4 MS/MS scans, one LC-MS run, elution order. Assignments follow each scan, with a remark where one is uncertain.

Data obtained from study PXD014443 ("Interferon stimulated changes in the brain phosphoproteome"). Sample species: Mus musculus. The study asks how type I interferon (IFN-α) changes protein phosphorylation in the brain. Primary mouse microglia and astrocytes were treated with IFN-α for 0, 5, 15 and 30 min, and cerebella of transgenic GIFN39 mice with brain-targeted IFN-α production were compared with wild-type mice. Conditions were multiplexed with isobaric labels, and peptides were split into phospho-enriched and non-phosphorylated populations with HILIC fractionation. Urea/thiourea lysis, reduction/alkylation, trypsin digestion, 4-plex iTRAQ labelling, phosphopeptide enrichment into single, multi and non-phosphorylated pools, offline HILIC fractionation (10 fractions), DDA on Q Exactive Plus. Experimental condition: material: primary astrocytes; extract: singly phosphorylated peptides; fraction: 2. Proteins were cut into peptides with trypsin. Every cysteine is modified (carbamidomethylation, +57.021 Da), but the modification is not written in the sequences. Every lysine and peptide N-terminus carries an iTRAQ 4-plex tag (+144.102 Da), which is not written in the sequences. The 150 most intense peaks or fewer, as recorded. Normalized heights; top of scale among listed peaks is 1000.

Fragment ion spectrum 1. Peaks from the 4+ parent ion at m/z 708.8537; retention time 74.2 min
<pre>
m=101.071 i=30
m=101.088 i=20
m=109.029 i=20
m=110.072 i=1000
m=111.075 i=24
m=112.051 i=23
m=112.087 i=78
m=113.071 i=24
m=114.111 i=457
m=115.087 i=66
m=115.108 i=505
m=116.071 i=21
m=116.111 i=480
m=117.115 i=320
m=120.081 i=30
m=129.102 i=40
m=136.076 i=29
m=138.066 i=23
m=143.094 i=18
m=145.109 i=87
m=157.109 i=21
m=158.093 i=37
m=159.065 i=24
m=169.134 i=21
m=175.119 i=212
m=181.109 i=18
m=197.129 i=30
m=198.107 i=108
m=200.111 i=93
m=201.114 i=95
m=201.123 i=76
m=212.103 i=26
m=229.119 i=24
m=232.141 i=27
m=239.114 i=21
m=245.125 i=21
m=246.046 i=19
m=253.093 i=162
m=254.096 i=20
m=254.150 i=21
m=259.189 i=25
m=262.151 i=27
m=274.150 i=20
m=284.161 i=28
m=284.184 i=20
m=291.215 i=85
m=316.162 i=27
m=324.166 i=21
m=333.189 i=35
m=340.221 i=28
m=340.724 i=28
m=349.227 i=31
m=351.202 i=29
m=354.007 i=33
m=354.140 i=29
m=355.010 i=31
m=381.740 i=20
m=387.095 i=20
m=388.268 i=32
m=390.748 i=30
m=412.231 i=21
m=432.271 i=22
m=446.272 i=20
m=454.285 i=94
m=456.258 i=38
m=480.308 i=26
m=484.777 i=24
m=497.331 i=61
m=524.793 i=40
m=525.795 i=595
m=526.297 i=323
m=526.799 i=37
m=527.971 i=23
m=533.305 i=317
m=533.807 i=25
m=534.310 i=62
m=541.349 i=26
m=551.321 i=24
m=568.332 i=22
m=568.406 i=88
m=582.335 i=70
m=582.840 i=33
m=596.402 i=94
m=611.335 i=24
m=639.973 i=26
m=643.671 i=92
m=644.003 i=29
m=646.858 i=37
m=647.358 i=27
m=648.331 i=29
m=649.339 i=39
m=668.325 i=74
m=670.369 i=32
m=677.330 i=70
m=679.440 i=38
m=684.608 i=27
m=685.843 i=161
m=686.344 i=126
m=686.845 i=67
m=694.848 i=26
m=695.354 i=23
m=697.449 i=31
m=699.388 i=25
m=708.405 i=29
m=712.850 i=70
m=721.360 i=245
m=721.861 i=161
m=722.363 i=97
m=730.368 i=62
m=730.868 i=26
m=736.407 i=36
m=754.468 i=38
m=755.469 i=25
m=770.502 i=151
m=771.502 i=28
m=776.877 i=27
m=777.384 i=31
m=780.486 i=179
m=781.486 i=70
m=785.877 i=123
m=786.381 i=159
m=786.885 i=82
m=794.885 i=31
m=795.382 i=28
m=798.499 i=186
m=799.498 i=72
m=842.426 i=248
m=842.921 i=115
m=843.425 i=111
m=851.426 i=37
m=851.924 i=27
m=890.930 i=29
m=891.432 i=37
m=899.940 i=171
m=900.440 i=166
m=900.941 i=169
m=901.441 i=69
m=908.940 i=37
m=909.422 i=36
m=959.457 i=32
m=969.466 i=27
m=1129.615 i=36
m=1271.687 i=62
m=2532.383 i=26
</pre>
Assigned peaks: 101.071 (imm Q), 110.072 (imm H), 111.075 (imm H+i), 112.087 (imm R-NH3), 114.111 (tag reporter), 115.108 (tag reporter), 116.111 (tag reporter), 117.115 (tag reporter), 145.109 (cleaved tag), 157.109 (y1-H2O), 158.093 (y1-NH3), 169.134 (internal-PV-CO), 175.119 (y1), 197.129 (internal-PV), 201.123 (internal-VT), 229.119 (internal-DL), 239.114 (internal-TH), 245.125 (y2-NH3), 253.093 (internal-HD), 254.096 (internal-HD+i), 262.151 (y2), 316.162 (y3-NH3), 333.189 (y3), 340.221 (b5-H2O(2+)), 340.724 (b5-H2O(2+)+i), 349.227 (b5(2+)), 354.140 (internal-THD), 390.748 (b6-H2O(2+)), 412.231 (internal-APSR), 446.272 (y4), 480.308 (b3-NH3), 497.331 (b3), 525.795 (b8(2+)), 526.297 (b8(2+)+i), 526.799 (b8(2+)+2i), 533.305 (y5), 534.310 (y5+i), 568.406 (a4), 582.335 (b9(2+)), 582.840 (b9(2+)+i), 596.402 (b4), 646.858 (b10(2+)), 647.358 (b10(2+)+i), 648.331 (y6), 649.339 (y6+i), 679.440 (b5-H2O), 685.843 (y13-H3PO4(2+)), 686.344 (y13-H3PO4(2+)+i), 686.845 (y13-H3PO4(2+)+2i), 697.449 (b5), 721.360 (y14-H3PO4(2+)), 721.861 (y14-H3PO4(2+)+i), 722.363 (y14-H3PO4(2+)+2i), 770.502 (a6), 771.502 (a6+i), 780.486 (b6-H2O), 781.486 (b6-H2O+i), 785.877 (y15-H3PO4(2+)), 786.381 (y15-H3PO4(2+)+i), 786.885 (y15-H3PO4(2+)+2i), 798.499 (b6), 799.498 (b6+i), 842.426 (y16-H3PO4(2+)), 842.921 (y16-H3PO4(2+)+i), 843.425 (y16-H3PO4(2+)+2i), 899.940 (y17-H3PO4(2+)), 900.440 (y17-H3PO4(2+)+i), 900.941 (y17-H3PO4(2+)+2i), 901.441 (y17-H3PO4(2+)+3i), 959.457 (y9-H3PO4)
Proposed peptides: {"RPVVTTHDLEAPSRANS[Phospho]QDSLASR with an M+1 precursor": "75%", "RPVVTTHDLEAPS[Phospho]RANSQDSLASR with an M+1 precursor": "20%"}

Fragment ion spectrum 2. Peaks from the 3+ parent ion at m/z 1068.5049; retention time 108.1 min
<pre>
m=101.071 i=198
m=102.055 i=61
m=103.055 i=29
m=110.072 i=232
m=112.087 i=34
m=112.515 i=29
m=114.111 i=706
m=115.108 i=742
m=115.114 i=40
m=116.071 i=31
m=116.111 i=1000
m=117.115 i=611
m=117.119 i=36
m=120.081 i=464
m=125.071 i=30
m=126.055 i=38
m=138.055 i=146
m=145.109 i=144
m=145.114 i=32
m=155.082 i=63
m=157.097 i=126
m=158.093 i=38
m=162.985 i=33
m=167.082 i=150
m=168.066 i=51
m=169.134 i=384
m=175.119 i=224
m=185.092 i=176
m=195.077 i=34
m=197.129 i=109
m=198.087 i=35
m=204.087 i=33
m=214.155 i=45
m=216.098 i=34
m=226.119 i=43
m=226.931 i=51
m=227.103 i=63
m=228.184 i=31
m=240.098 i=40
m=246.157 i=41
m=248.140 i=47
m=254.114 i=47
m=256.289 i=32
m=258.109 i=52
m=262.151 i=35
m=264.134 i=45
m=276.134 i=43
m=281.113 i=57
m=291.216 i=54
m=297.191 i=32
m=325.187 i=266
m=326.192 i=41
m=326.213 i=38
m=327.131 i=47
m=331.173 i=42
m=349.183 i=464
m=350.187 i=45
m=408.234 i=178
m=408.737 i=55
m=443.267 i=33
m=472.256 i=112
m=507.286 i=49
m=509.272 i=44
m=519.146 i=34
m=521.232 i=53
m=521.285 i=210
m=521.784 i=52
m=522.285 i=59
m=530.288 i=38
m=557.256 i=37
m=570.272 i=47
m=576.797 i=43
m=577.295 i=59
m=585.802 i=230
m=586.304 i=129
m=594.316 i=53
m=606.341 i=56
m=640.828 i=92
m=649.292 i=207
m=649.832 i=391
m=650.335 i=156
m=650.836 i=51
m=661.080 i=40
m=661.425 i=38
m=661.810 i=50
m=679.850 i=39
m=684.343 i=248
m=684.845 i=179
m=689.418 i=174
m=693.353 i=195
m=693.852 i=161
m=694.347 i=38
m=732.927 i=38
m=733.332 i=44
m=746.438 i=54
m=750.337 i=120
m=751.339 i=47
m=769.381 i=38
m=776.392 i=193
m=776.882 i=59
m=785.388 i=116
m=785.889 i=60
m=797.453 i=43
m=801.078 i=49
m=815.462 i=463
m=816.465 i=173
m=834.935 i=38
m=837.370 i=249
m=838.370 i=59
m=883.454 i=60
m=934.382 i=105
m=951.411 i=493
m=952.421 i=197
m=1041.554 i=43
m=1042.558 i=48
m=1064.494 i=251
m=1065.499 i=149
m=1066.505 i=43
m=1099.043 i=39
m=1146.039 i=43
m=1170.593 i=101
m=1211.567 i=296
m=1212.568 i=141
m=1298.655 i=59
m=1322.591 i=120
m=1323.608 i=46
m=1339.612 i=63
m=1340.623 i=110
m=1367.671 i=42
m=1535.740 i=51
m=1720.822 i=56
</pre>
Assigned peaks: 101.071 (imm Q), 102.055 (imm E), 112.087 (imm R-NH3), 114.111 (tag reporter), 115.108 (tag reporter), 115.114 (tag reporter), 116.111 (tag reporter), 117.115 (tag reporter), 117.119 (tag reporter), 120.081 (imm F), 145.109 (cleaved tag), 157.097 (internal-SP-CO), 158.093 (y1-NH3), 167.082 (internal-SP-H2O), 169.134 (internal-PV-CO), 175.119 (y1), 185.092 (internal-SP), 197.129 (internal-PV), 198.087 (internal-QS-H2O), 216.098 (internal-QS), 227.103 (internal-PE), 240.098 (internal-EQ-H2O), 246.157 (b1), 248.140 (internal-QF-CO), 258.109 (internal-EQ), 262.151 (y2), 276.134 (internal-QF), 325.187 (internal-PVQ), 326.192 (internal-PVQ+i), 331.173 (y3-H2O), 349.183 (y3), 350.187 (y3+i), 408.234 (b6-H3PO4(2+)), 408.737 (b6-H3PO4(2+)+i), 472.256 (internal-PVQF), 509.272 (internal-PSPVQ), 521.232 (y5), 521.285 (b8-H3PO4(2+)), 521.784 (b8-H3PO4(2+)+i), 522.285 (b8-H3PO4(2+)+2i), 570.272 (b8(2+)), 585.802 (b9-H3PO4(2+)), 586.304 (b9-H3PO4(2+)+i), 649.292 (y7), 649.832 (b10-H3PO4(2+)), 650.335 (b10-H3PO4(2+)+i), 650.836 (b10-H3PO4(2+)+2i), 661.425 (a4), 689.418 (b4), 693.353 (b11-H3PO4(2+)), 693.852 (b11-H3PO4(2+)+i), 733.332 (b11-H2O(2+)), 746.438 (b5), 750.337 (y8), 751.339 (y8+i), 785.388 (b13-H3PO4(2+)), 785.889 (b13-H3PO4(2+)+i), 815.462 (b6-H3PO4), 816.465 (b6-H3PO4+i), 837.370 (y9), 838.370 (y9+i), 883.454 (b15-H3PO4(2+)), 934.382 (y10-NH3), 951.411 (y10), 952.421 (y10+i), 1041.554 (b8-H3PO4), 1042.558 (b8-H3PO4+i), 1064.494 (y11), 1065.499 (y11+i), 1066.505 (y11+2i), 1170.593 (b9-H3PO4), 1211.567 (y12), 1212.568 (y12+i), 1298.655 (b10-H3PO4), 1322.591 (y13-NH3), 1339.612 (y13), 1340.623 (y13+i), 1535.740 (y15)
Proposed peptides: {"TNGKGS[Phospho]PEEQSPSPVQFINSTGAGDSSR with an M+1 precursor": "99%"}

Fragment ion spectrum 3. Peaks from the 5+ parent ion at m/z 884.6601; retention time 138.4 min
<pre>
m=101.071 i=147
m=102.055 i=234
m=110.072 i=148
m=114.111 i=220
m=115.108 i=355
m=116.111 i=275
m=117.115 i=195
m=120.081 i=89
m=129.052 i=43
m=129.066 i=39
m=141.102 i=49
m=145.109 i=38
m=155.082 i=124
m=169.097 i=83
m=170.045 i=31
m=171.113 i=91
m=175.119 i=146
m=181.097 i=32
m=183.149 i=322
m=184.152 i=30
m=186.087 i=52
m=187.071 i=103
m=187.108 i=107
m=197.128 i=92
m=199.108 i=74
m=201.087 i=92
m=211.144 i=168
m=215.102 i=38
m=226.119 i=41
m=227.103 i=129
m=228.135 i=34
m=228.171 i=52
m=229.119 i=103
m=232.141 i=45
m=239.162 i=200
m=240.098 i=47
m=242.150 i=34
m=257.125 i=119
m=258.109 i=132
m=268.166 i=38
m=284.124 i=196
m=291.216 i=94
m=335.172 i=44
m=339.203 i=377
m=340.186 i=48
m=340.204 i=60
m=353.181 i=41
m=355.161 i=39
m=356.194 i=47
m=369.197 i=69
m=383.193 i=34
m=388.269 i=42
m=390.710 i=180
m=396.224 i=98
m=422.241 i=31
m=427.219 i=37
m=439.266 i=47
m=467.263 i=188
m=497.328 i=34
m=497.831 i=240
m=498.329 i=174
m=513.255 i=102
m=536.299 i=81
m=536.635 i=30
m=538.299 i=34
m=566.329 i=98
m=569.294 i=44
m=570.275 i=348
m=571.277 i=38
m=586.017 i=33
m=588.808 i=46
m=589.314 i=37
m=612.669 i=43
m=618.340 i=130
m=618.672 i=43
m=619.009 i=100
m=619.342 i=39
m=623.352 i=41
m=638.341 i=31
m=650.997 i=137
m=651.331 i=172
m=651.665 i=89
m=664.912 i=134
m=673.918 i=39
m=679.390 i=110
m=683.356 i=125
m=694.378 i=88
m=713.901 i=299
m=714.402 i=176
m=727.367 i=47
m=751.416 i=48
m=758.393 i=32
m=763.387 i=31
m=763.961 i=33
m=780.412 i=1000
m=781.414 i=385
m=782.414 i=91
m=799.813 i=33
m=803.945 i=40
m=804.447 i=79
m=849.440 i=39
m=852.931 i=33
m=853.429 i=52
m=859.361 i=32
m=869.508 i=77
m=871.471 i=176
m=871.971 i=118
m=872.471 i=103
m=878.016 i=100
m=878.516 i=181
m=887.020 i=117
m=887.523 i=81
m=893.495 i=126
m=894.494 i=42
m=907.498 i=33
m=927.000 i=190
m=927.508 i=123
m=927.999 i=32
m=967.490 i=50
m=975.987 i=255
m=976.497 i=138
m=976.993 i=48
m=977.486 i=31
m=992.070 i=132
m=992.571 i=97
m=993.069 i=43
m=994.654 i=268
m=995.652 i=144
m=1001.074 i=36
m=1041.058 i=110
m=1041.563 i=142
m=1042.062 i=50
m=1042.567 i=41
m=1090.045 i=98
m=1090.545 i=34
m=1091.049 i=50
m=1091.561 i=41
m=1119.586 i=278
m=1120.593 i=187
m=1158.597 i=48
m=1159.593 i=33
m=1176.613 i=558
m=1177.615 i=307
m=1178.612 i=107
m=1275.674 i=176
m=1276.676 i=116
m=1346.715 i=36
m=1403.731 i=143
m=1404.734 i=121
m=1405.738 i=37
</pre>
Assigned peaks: 101.071 (imm Q), 102.055 (imm E), 110.072 (imm H), 114.111 (tag reporter), 115.108 (tag reporter), 116.111 (tag reporter), 117.115 (tag reporter), 129.066 (internal-GA), 141.102 (internal-PA-CO), 145.109 (cleaved tag), 155.082 (internal-GP), 169.097 (internal-PA), 171.113 (internal-LG), 175.119 (y1), 181.097 (internal-PT-H2O), 183.149 (internal-PL-CO), 184.152 (internal-PL-CO+i), 186.087 (internal-QG), 187.071 (internal-GE), 187.108 (internal-DV-CO), 199.108 (internal-PT), 201.087 (internal-EA), 211.144 (internal-PL), 215.102 (internal-DV), 227.103 (internal-PE), 228.135 (internal-GAV), 229.119 (internal-LD), 232.141 (y2), 240.098 (internal-AGE-H2O), 242.150 (internal-LQ), 257.125 (y5(2+)), 258.109 (internal-AGE), 268.166 (internal-PLG), 284.124 (internal-GPE), 339.203 (internal-PLQ), 340.186 (internal-PEL), 340.204 (internal-PLQ+i), 355.161 (internal-GEAP), 356.194 (internal-QGAV), 369.197 (y3), 383.193 (internal-VGPE), 390.710 (y8(2+)), 396.224 (internal-PLQG), 427.219 (internal-PTLD), 467.263 (internal-PLQGA), 497.831 (b6-H3PO4(2+)), 498.329 (b6-H3PO4(2+)+i), 513.255 (y5), 538.299 (b6-NH3(2+)), 566.329 (internal-PLQGAV), 570.275 (y6), 571.277 (y6+i), 588.808 (y12(2+)), 589.314 (y12(2+)+i), 638.341 (y13(2+)), 650.997 (b14(3+)), 651.331 (b14(3+)+i), 651.665 (b14(3+)+2i), 679.390 (b9(2+)), 683.356 (y7), 713.901 (b10-H3PO4(2+)), 714.402 (b10-H3PO4(2+)+i), 763.387 (y8-NH3), 780.412 (y8), 781.414 (y8+i), 782.414 (y8+2i), 852.931 (b12-H2O(2+)), 853.429 (b12-NH3(2+)), 871.471 (y18(2+)), 871.971 (y18(2+)+i), 872.471 (y18(2+)+2i), 893.495 (y9), 894.494 (y9+i), 927.000 (b14-H3PO4(2+)), 927.508 (b14-H3PO4(2+)+i), 967.490 (b14-NH3(2+)), 975.987 (b14(2+)), 976.497 (b14(2+)+i), 976.993 (b14(2+)+2i), 977.486 (b14(2+)+3i), 994.654 (b6-H3PO4), 995.652 (b6-H3PO4+i), 1041.058 (b16-H3PO4(2+)), 1041.563 (b16-H3PO4(2+)+i), 1042.062 (b16-H3PO4(2+)+2i), 1042.567 (b16-H3PO4(2+)+3i), 1090.045 (b16(2+)), 1090.545 (b16(2+)+i), 1091.049 (b16(2+)+2i), 1119.586 (y11), 1120.593 (y11+i), 1158.597 (y12-H2O), 1159.593 (y12-H2O+i), 1176.613 (y12), 1177.615 (y12+i), 1178.612 (y12+2i), 1275.674 (y13), 1276.676 (y13+i), 1346.715 (y14), 1403.731 (y15), 1404.734 (y15+i), 1405.738 (y15+2i)
Proposed peptides: {"RKPRVS[Phospho]PPAS[Phospho]PTLDVELGAGEAPLQGAVGPELPLGGSHGR with an M+1 precursor": "90%", "RKPRVS[Phospho]PPASPT[Phospho]LDVELGAGEAPLQGAVGPELPLGGSHGR with an M+1 precursor": "5%"}

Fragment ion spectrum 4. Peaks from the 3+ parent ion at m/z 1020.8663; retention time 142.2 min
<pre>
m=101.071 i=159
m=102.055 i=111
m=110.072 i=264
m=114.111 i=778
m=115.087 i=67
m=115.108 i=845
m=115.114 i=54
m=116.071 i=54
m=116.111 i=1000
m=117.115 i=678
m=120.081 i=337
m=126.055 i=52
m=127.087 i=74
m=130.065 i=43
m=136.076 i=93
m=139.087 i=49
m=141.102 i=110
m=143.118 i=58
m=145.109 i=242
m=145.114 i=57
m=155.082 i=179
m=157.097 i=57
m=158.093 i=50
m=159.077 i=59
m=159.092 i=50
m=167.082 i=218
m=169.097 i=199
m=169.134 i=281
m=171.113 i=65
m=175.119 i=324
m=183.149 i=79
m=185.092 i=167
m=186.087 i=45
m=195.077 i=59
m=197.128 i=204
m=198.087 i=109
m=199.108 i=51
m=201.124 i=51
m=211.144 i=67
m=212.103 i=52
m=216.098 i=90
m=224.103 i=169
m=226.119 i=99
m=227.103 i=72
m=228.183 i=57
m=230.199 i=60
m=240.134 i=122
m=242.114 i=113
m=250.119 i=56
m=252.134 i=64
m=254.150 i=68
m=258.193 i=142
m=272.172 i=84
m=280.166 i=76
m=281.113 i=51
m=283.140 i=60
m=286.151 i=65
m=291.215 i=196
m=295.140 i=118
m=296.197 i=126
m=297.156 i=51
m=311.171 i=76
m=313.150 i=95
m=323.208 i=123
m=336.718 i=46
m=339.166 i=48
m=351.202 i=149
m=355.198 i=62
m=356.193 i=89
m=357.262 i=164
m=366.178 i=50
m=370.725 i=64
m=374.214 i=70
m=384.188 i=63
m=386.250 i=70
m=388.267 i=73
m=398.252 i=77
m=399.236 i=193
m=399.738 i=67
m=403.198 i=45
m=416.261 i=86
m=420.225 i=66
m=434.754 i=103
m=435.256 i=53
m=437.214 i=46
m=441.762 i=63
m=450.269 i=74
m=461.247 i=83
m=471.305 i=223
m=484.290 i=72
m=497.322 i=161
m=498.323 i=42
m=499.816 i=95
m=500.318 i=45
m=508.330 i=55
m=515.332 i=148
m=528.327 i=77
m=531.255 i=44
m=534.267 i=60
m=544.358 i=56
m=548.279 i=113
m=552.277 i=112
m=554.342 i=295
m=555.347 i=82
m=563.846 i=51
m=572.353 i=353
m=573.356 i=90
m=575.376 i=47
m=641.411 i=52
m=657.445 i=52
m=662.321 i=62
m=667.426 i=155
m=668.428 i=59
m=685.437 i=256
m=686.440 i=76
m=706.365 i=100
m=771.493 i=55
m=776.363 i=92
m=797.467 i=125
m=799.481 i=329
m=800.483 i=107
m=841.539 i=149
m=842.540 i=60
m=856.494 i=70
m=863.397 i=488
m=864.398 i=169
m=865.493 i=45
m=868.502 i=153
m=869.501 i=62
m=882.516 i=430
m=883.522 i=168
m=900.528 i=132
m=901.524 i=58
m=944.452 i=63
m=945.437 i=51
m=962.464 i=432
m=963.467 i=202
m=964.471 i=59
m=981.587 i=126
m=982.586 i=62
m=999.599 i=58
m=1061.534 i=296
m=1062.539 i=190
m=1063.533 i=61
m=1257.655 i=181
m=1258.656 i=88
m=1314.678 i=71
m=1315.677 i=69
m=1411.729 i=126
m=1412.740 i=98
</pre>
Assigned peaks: 101.071 (imm Q), 114.111 (tag reporter), 115.108 (tag reporter), 115.114 (tag reporter), 116.111 (tag reporter), 117.115 (tag reporter), 127.087 (internal-PG-CO), 143.118 (internal-LG-CO), 145.109 (cleaved tag), 155.082 (internal-PG), 157.097 (internal-SP-CO), 158.093 (y1-NH3), 159.077 (internal-SA), 167.082 (internal-SP-H2O), 169.134 (internal-VP-CO), 171.113 (internal-LG), 175.119 (y1), 185.092 (internal-SP), 186.087 (internal-GQ), 197.128 (internal-VP), 198.087 (internal-NT-H2O), 201.124 (internal-TV), 216.098 (internal-NT), 224.103 (internal-SPG-H2O), 230.199 (a1), 242.114 (internal-SPG), 252.134 (internal-PGP), 254.150 (internal-GPV), 258.193 (b1), 286.151 (y2-NH3), 295.140 (internal-QSP-H2O), 296.197 (internal-PVV), 313.150 (internal-QSP), 339.166 (internal-SPGP), 351.202 (internal-PGPV), 357.262 (b2), 374.214 (y3), 450.269 (internal-PGPVV), 461.247 (y4), 471.305 (b3), 531.255 (y5-NH3), 544.358 (a4), 548.279 (y5), 554.342 (b4-H2O), 555.347 (b4-H2O+i), 572.353 (b4), 573.356 (b4+i), 657.445 (a5), 662.321 (y6), 667.426 (b5-H2O), 668.428 (b5-H2O+i), 685.437 (b5), 686.440 (b5+i), 706.365 (y14(2+)), 776.363 (y7), 799.481 (b6), 800.483 (b6+i), 863.397 (y8), 864.398 (y8+i), 882.516 (b7-H2O), 883.522 (b7-H2O+i), 900.528 (b7), 901.524 (b7+i), 944.452 (y9-H2O), 945.437 (y9-NH3), 962.464 (y9), 963.467 (y9+i), 964.471 (y9+2i), 981.587 (b8-H2O), 982.586 (b8-H2O+i), 999.599 (b8), 1061.534 (y10), 1062.539 (y10+i), 1257.655 (y12), 1258.656 (y12+i), 1314.678 (y13), 1315.677 (y13+i), 1411.729 (y14), 1412.740 (y14+i)
Proposed peptides: {"LVNTLNTVPS[Phospho]LGQSPGPVVVSNNSSAQR with an M+1 precursor": "50%", "LVNTLNTVPSLGQS[Phospho]PGPVVVSNNSSAQR with an M+1 precursor": "45%"}